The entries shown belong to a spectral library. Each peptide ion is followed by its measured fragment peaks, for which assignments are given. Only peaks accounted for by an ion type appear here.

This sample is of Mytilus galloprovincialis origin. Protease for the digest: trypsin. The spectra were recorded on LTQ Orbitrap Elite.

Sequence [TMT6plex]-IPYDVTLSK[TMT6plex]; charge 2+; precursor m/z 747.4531
136.076 <24> imm. Y
230.170 <999> tag ion
315.259 <375> a1
343.254 <321> b1
376.150 <160> internal PYD
376.276 <63> y1
463.307 <113> y2
475.218 <23> internal PYDV
576.263 <15> internal PYDVT
576.392 <64> y3
677.439 <83> y4
718.395 <66> b4
776.505 <31> y5
817.461 <13> b5
874.503 <14> y6-17
891.535 <29> y6
918.508 <12> b6
1054.595 <45> y7
1151.648 <112> y8
Confidence in the match: 99%